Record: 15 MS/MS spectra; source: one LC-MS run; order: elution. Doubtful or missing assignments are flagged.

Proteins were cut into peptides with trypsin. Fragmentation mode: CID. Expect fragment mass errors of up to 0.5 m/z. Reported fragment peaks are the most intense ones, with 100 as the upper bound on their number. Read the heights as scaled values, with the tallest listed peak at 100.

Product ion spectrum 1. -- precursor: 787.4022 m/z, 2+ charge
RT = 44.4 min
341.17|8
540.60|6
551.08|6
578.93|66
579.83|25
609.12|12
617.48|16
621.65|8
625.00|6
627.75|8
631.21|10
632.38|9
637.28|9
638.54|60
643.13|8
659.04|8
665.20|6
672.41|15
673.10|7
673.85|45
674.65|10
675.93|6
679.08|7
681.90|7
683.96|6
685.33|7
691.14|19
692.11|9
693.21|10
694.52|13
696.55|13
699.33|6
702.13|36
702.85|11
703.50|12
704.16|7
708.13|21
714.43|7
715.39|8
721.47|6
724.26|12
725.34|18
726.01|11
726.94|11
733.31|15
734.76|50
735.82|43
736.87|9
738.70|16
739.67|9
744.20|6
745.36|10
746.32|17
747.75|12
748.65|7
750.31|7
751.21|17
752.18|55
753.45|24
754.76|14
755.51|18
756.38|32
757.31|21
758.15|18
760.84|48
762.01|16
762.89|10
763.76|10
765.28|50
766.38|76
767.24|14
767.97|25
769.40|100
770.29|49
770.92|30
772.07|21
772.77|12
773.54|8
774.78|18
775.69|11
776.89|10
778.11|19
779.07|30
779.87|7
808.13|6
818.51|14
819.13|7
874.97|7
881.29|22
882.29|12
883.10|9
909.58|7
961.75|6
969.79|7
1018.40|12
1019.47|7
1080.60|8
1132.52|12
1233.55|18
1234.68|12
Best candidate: [Carbamidomethyl]-IGITNHDEYSLVR - probable, 85%; else something unlisted - outside chance, 15%
Matched peaks:
- 341.17: b3
- 617.48: y10^2
- 637.28: y5
- 673.85: y11^2
- 766.38: y6
- 767.24: y6 M+1
- 881.29: y7
- 882.29: y7 M+1
- 1018.40: y8
- 1019.47: y8 M+1
- 1132.52: y9
- 1233.55: y10
- 1234.68: y10 M+1

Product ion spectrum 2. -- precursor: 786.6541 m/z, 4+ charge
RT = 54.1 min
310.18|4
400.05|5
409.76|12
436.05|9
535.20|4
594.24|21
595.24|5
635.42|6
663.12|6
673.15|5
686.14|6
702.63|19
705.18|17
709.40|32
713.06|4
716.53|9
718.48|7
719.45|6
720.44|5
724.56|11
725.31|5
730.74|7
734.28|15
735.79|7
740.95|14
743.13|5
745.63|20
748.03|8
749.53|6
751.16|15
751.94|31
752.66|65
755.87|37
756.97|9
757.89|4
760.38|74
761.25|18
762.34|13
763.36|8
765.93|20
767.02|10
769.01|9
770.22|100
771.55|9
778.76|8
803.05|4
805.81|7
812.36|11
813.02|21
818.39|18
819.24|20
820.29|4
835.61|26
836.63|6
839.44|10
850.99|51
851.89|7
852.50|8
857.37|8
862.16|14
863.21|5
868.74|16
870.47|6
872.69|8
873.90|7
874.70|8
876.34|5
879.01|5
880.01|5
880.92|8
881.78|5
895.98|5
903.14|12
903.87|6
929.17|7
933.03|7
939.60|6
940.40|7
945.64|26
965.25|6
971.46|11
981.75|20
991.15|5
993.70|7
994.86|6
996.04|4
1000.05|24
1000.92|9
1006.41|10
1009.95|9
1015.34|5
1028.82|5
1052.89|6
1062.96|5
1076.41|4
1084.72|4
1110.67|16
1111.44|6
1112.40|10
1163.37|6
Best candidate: VTEENRELVSELKRPPLC[Carbamidomethyl]FHN[Deamidated]GVQYK - probable, 95%; else VTEENRELVSELKRPPLC[Carbamidomethyl]FHNGVQ[Deamidated]YK - outside chance, 5%
Matched peaks (best match):
- 310.18: y2
- 594.24: y5
- 595.24: y5 M+1
- 709.40: y6
- 755.87: b13-18^2 or b13-17^2
- 850.99: b21^3
- 903.14: b23^3
- 945.64: b24^3
- 971.46: b8
- 1000.05: b25^3

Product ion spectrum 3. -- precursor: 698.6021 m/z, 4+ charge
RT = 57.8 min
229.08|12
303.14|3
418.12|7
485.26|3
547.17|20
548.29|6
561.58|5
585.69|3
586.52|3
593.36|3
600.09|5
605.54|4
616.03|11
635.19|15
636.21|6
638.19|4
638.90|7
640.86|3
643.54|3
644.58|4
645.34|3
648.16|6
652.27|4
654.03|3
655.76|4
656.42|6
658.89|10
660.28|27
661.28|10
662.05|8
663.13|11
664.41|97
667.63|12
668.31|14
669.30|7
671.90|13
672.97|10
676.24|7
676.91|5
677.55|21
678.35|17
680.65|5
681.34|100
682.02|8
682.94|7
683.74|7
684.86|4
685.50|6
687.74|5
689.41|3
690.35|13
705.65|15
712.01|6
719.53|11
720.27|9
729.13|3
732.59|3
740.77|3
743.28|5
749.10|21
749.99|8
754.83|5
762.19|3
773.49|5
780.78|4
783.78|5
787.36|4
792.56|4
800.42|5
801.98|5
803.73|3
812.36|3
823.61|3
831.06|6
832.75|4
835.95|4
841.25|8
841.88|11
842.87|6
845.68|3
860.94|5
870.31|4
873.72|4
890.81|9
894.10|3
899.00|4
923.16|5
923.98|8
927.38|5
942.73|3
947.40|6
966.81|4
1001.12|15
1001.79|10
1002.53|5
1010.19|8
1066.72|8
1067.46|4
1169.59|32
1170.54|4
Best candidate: KQAQVKENENVINE[Carbamidomethyl]YSSILEDQR - uncertain, 40%; else [Carbamidomethyl]-KQAQVKENENVINEYSSILEDQR - outside chance, 20%; else KQAQVKENE[Carbamidomethyl]NVINEYSSILEDQR - outside chance, 5%; else something unlisted - outside chance, 35%
Matched peaks (best match):
- 229.08: a2 or b4^2
- 303.14: y2
- 418.12: y3
- 547.17: y4
- 548.29: y4 M+1
- 635.19: b11^2
- 660.28: y5
- 661.28: y5 M+1
- 705.65: y11^2 or b18-18^3
- 841.88: b14^2
- 947.40: y8
- 1001.12: b17-18^2
- 1010.19: b17^2
- 1169.59: b10
- 1170.54: b10 M+1

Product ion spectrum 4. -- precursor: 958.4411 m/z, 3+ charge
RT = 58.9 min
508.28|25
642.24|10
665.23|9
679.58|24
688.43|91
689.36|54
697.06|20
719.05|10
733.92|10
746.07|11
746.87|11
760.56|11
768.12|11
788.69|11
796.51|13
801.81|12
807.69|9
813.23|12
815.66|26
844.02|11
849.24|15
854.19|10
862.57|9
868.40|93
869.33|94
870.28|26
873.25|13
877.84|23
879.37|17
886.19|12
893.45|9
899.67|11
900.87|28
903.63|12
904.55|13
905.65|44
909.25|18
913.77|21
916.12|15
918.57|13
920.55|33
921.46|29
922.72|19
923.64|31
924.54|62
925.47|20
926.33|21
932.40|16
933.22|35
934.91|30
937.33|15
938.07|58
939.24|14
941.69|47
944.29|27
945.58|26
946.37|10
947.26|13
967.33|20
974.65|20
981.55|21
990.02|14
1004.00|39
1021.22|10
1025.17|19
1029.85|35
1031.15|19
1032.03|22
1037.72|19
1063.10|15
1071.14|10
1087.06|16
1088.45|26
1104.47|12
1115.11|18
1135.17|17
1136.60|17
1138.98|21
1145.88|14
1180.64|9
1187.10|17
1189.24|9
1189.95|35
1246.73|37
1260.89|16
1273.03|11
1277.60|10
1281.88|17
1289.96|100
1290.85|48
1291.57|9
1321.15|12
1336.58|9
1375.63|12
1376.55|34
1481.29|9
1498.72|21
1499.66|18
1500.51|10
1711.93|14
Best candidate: [Carbamidomethyl]-THSDSDILTNIEDPSSHVPEFSSSSK - outside chance, 25%; else TH[Carbamidomethyl]SDSDILTNIEDPSSHVPEFSSSSK - outside chance, 15%; else something unlisted - uncertain, 60%
Matched peaks (best match):
- 642.24: y6
- 688.43: y13^2
- 746.07: y14^2
- 813.23: b7
- 868.40: y8
- 923.64: y17^2
- 926.33: b8
- 967.33: y9
- 974.65: y18^2
- 1031.15: y19^2
- 1104.47: y10
- 1189.95: b21^2
- 1289.96: y24^2
- 1375.63: y13
- 1498.72: b13
- 1499.66: b13 M+1

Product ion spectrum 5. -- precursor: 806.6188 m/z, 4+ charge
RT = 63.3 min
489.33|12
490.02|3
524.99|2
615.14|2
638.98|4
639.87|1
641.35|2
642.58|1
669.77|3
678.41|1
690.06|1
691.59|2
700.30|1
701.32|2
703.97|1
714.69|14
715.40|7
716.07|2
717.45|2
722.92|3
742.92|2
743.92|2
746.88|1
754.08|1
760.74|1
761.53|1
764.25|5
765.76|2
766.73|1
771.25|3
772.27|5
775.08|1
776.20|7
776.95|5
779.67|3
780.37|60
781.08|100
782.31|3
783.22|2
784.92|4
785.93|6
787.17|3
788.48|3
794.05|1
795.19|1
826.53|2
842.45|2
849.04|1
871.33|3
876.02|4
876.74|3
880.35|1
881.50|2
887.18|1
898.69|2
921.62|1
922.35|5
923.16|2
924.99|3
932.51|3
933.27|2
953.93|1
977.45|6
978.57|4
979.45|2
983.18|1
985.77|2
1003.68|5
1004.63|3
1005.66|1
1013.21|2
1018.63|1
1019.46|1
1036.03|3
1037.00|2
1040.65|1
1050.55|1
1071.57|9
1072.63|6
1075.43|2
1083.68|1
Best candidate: [Carbamidomethyl]-MDC[Carbamidomethyl]QEC[Carbamidomethyl]PEGYRVTYTPMAPGSYLISIK - outside chance, 25%; else M[Carbamidomethyl]DC[Carbamidomethyl]QEC[Carbamidomethyl]PEGYRVTYTPMAPGSYLISIK - outside chance, 5%; else something unlisted - favoured, 70%
Matched peaks (best match):
- 489.33: y9^2
- 977.45: y9
- 978.57: y9 M+1

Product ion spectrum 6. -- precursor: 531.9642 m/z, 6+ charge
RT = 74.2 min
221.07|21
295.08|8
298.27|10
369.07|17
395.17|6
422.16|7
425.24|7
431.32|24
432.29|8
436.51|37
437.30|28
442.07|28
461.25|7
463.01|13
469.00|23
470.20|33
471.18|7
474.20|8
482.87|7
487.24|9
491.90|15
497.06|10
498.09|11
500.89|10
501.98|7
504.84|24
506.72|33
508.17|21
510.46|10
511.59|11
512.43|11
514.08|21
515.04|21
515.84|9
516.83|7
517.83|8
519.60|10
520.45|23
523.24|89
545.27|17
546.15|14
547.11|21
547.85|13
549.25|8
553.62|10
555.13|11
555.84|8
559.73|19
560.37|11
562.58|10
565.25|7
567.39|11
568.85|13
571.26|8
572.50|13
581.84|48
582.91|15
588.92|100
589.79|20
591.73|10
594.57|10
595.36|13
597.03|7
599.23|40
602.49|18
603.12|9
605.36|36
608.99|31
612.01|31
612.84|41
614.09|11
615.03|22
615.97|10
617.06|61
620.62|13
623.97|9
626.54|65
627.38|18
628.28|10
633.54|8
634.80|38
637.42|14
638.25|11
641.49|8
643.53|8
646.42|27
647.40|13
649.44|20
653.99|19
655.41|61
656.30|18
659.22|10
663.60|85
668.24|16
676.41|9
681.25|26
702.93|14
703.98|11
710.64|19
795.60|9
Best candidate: GASIAHC[Carbamidomethyl]PNSNLSLSSGLLNVLEVLKHKVK at M+1 - outside chance, 30%; else something unlisted - favoured, 70%
Matched peaks:
- 588.92: y16^3
- 597.03: y10^2
- 612.01: b12^2
- 626.54: y17^3
- 655.41: b13^2 or y18^3

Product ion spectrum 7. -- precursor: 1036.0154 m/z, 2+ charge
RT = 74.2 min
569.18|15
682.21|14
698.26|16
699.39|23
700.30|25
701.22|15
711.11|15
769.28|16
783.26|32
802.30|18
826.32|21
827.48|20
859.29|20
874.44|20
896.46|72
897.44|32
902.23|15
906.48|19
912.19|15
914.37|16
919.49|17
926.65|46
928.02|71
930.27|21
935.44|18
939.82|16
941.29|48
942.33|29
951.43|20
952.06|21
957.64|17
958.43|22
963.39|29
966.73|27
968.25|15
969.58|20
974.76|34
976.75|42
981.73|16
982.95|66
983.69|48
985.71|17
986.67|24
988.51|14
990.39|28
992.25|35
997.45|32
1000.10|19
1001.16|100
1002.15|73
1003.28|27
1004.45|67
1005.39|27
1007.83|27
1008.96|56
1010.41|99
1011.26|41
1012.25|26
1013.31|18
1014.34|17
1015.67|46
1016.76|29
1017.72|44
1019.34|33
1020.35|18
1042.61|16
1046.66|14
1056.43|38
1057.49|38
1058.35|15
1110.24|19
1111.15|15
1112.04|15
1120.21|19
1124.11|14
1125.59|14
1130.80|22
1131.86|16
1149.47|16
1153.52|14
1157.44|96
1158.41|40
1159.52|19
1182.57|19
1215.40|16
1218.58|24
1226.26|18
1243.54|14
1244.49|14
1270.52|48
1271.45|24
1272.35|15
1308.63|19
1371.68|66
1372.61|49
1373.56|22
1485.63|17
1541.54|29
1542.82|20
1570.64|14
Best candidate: SEEALGLTITDN[Deamidated]GAGYAFIK - favoured, 80%; else something unlisted - outside chance, 20%
Matched peaks:
- 569.18: b6-18
- 682.21: b7-18
- 698.26: y6
- 700.30: b7
- 701.22: b7 M+1
- 769.28: y7
- 783.26: b8-18
- 826.32: y8
- 896.46: b9-18
- 897.44: b9-18 M+1
- 914.37: b9
- 928.02: y18^2
- 941.29: y9
- 942.33: y9 M+1
- 997.45: b10-18
- 1056.43: y10
- 1157.44: y11
- 1158.41: y11 M+1
- 1270.52: y12
- 1271.45: y12 M+1
- 1371.68: y13
- 1372.61: y13 M+1
- 1541.54: y15

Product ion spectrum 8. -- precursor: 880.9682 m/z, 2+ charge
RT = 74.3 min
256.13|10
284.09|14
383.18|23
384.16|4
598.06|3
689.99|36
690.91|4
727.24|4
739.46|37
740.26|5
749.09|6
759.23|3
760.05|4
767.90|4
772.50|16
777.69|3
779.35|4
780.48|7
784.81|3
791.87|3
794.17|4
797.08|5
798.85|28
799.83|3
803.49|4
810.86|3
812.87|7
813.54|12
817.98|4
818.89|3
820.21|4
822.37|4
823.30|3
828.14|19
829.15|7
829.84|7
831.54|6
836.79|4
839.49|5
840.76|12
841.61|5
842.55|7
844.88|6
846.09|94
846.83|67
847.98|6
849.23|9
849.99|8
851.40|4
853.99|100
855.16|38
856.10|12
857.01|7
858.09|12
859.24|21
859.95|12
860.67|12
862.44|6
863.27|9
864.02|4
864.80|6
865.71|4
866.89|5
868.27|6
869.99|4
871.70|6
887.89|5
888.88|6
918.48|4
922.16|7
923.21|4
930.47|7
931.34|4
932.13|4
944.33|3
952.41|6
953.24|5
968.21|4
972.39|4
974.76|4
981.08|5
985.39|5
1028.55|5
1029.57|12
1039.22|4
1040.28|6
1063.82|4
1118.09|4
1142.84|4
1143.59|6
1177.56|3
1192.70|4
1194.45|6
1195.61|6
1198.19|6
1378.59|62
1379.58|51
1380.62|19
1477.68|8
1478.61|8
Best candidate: none found

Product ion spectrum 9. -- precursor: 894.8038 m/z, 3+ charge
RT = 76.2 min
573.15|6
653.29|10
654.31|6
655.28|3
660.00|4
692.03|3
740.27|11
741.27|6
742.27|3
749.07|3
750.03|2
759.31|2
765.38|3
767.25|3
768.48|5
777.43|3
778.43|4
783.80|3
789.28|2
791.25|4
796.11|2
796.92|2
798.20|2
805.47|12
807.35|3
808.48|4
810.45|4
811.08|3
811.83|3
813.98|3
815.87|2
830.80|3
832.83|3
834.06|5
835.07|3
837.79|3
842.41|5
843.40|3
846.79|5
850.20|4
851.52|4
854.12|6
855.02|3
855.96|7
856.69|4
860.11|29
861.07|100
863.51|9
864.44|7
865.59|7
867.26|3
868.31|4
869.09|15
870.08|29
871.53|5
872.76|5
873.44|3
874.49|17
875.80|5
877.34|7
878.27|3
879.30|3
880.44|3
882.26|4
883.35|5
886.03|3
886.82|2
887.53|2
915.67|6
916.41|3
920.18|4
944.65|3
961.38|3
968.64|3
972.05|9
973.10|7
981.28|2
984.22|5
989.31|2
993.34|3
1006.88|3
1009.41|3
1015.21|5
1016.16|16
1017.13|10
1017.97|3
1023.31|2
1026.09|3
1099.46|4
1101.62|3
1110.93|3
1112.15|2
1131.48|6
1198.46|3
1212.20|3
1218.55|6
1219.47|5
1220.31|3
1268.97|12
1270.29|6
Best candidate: none found

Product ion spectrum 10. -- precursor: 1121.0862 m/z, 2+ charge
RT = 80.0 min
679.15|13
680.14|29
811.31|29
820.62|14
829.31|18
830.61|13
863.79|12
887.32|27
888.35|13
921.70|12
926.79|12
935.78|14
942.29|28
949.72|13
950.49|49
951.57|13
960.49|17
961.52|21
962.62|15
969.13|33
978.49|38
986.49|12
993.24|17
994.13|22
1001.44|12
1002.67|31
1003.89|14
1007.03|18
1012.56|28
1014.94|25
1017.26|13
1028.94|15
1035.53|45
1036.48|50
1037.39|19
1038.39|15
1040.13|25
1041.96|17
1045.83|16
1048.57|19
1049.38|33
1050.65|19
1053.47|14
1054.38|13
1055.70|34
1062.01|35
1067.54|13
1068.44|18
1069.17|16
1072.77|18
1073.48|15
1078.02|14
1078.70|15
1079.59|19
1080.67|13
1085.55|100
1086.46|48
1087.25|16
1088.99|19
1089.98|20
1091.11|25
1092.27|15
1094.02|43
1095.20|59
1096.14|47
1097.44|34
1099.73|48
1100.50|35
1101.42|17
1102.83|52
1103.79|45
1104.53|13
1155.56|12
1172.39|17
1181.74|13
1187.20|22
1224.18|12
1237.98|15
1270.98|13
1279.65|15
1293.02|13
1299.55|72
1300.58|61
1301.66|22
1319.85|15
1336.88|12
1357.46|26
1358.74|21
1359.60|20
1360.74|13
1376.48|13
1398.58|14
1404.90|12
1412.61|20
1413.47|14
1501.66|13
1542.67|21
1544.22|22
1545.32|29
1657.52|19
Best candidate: TALIN[Deamidated]ADELPTDVASGEALLAR - outside chance, 35%; else something unlisted - favoured, 65%
Matched peaks:
- 811.31: b8-18
- 829.31: b8
- 887.32: y9
- 888.35: y9 M+1
- 942.29: b9
- 978.49: y19^2
- 986.49: y10
- 1035.53: y20^2
- 1299.55: y13
- 1300.58: y13 M+1
- 1412.61: y14
- 1413.47: y14 M+1

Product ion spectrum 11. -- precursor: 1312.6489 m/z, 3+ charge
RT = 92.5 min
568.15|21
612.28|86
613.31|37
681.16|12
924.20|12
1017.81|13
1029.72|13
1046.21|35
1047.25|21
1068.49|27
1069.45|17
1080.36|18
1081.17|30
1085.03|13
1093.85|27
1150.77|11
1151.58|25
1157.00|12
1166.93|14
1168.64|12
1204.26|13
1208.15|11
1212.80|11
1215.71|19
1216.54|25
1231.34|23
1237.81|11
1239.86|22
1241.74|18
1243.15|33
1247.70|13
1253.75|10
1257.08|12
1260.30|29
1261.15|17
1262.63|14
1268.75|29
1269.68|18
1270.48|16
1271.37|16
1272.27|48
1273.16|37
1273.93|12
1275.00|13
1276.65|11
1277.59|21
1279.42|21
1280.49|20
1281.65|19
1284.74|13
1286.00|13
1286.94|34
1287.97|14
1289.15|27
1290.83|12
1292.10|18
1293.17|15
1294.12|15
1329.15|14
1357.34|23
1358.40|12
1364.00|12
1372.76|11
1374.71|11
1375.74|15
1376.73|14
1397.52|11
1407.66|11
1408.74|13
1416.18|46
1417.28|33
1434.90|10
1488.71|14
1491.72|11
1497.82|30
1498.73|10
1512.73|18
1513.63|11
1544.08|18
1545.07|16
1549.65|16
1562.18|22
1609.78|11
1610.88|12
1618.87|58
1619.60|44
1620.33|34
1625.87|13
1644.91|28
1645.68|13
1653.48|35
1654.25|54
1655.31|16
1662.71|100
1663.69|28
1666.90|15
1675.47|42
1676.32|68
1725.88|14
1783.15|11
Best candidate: ENENVINEYSSILEDQ[Deamidated]RLYIDETVNDNIPLNLR - favoured, 70%; else ENENVINEYSSILEDQRLYIDETVN[Deamidated]DNIPLNLR - outside chance, 15%; else something unlisted - outside chance, 15%
Matched peaks (best match):
- 568.15: b5-18
- 612.28: y5
- 613.31: y5 M+1
- 1017.81: b17^2
- 1029.72: y17^2
- 1068.49: y9
- 1069.45: y9 M+1
- 1151.58: y19^2
- 1212.80: b20^2
- 1268.75: y11
- 1269.68: y11 M+1
- 1279.42: b11
- 1280.49: b11 M+1
- 1329.15: y22^2
- 1372.76: y23^2
- 1397.52: y12
- 1416.18: y24^2
- 1434.90: b24^2
- 1488.71: b13-17 or y25-18^2
- 1491.72: b25^2
- 1497.82: y25^2
- 1512.73: y13
- 1513.63: y13 M+1
- 1562.18: y26^2
- 1619.60: y27^2
- 1625.87: y14
- 1662.71: b28^2
- 1676.32: y28^2

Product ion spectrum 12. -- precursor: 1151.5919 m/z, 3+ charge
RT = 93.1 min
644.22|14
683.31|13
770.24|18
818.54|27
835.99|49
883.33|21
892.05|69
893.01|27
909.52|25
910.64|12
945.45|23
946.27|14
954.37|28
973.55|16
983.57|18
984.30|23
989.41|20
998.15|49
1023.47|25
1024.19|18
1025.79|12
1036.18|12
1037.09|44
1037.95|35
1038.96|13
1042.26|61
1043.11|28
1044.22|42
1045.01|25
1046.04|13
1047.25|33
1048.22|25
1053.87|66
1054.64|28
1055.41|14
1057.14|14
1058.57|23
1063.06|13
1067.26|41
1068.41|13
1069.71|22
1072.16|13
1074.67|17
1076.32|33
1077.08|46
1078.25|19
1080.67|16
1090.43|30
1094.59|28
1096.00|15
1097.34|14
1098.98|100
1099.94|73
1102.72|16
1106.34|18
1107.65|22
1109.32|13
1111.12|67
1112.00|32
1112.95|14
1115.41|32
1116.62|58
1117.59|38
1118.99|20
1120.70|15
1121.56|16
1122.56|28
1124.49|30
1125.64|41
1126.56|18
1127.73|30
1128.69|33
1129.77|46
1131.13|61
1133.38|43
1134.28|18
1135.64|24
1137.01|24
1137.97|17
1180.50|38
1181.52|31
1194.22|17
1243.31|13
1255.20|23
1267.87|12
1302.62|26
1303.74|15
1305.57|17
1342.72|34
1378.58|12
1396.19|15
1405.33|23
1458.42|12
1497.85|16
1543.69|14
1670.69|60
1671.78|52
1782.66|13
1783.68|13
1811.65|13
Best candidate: RSPLSAASPAELPTEGAFPDGVEDISTLLADVAR - probable, 90%
Matched peaks:
- 644.22: y6
- 683.31: b7
- 770.24: b8
- 818.54: b17^2
- 835.99: y16^2
- 892.05: b18^2
- 909.52: y17^2
- 945.45: y9
- 946.27: y9 M+1
- 973.55: y19^2
- 998.15: b20^2
- 1058.57: y10
- 1076.32: b22^2
- 1137.01: y22^2
- 1180.50: b12
- 1181.52: b12 M+1
- 1302.62: y12
- 1303.74: y12 M+1
- 1378.58: b14
- 1396.19: b28-18^2
- 1405.33: b28^2
- 1670.69: y16
- 1671.78: y16 M+1
- 1782.66: b18
- 1783.68: b18 M+1

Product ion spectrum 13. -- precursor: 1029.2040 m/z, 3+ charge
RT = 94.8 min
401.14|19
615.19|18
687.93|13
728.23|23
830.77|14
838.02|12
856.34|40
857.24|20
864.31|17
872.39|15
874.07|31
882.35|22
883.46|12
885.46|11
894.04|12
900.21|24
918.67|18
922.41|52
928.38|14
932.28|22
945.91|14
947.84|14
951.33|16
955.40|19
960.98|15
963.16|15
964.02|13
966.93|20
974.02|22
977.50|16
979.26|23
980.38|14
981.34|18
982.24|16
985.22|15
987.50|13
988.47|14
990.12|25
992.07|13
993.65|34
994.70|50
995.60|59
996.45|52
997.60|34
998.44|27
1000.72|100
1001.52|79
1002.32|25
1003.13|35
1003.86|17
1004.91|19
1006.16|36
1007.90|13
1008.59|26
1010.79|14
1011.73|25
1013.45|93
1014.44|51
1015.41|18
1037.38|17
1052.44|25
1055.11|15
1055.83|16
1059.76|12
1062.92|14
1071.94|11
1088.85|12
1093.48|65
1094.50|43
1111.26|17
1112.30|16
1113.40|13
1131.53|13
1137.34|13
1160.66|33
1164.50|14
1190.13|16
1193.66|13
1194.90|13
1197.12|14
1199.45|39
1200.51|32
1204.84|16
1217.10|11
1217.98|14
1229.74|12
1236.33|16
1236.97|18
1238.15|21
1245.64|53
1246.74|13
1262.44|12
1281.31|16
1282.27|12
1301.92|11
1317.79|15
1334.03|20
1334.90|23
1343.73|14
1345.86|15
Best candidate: VELLSASSLLPLDSN[Deamidated]GSSDPFVQLTLEPR - probable, 95%
Matched peaks:
- 401.14: y3
- 615.19: y5
- 728.23: y6
- 830.77: y15^2
- 856.34: y7
- 857.24: y7 M+1
- 882.35: b9-18
- 883.46: b9-18 M+1
- 955.40: y8
- 988.47: y18^2
- 1013.45: b10
- 1014.44: b10 M+1
- 1093.48: y20^2
- 1193.66: y22^2
- 1199.45: y10
- 1200.51: y10 M+1
- 1236.97: y23^2

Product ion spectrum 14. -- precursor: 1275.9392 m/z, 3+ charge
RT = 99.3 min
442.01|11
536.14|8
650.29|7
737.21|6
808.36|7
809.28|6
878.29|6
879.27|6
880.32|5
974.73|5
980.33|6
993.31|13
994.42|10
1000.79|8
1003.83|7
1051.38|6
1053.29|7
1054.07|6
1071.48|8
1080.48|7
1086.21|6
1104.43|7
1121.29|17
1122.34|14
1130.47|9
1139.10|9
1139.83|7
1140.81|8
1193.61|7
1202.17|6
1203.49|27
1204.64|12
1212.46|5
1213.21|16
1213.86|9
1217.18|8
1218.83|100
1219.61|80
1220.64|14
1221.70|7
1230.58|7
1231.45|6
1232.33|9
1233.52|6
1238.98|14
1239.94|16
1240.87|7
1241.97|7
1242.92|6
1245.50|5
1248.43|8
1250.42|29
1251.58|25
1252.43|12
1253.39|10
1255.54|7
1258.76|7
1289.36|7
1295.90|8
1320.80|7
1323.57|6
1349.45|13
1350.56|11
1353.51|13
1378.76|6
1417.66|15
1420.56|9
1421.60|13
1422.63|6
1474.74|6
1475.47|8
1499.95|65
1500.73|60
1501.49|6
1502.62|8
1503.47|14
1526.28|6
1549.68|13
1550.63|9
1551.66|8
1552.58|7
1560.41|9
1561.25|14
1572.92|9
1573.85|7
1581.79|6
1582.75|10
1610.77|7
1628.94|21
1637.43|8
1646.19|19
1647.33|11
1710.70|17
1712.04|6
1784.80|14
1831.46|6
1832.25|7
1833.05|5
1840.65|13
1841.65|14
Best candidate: ATPPQIVN[Deamidated]GNHYC[Carbamidomethyl]GDYELFVEAVEQDTLQEFLK - uncertain, 45%; else ATPPQIVNGN[Deamidated]HYC[Carbamidomethyl]GDYELFVEAVEQDTLQEFLK - outside chance, 10%; else something unlisted - uncertain, 45%
Matched peaks (best match):
- 536.14: y4
- 878.29: y7
- 879.27: b9
- 993.31: y8 or b10
- 1104.43: y9-17
- 1121.29: y9
- 1122.34: y9 M+1
- 1130.47: b11
- 1139.10: b20^2
- 1203.49: b21^2
- 1218.83: y31^3
- 1238.98: b22^2
- 1250.42: y10
- 1251.58: y10 M+1
- 1349.45: y11
- 1350.56: y11 M+1
- 1353.51: b24^2
- 1420.56: y12
- 1502.62: y25^2
- 1549.68: y13
- 1550.63: y13 M+1
- 1560.41: y26^2
- 1581.79: b28^2
- 1646.19: b29^2
- 1710.70: b30^2
- 1840.65: b32^2

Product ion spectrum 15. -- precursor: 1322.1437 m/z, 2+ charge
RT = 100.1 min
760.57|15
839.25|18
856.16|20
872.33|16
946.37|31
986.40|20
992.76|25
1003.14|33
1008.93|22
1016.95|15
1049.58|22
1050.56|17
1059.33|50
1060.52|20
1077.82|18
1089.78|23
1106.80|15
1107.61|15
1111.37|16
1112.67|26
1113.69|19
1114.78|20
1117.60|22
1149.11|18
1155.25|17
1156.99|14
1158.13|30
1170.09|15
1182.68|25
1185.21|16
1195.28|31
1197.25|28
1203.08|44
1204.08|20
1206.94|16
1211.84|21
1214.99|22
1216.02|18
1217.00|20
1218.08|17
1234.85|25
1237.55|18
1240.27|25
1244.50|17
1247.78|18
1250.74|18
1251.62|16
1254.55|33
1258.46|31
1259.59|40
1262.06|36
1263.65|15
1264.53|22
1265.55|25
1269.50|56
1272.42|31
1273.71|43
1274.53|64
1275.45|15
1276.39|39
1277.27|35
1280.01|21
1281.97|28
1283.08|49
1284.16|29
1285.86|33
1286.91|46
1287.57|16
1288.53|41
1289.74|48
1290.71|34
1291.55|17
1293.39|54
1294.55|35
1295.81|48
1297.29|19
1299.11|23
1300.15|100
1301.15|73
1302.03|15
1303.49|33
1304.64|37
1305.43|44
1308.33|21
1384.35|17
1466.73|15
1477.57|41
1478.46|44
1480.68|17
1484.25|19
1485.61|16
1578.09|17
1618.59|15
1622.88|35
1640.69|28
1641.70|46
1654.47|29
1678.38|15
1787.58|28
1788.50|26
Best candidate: [Carbamidomethyl]-ASDSPIDLFYGDFVGDISEAVIQK - outside chance, 35%; else something unlisted - favoured, 65%
Matched peaks:
- 856.16: b8
- 1003.14: b9
- 1059.33: y10
- 1060.52: y10 M+1
- 1156.99: y21^2
- 1287.57: y12-18
- 1305.43: y12
- 1477.57: y14
- 1478.46: y14 M+1
- 1485.61: b13
- 1640.69: y15
- 1641.70: b15
- 1787.58: y16
- 1788.50: y16 M+1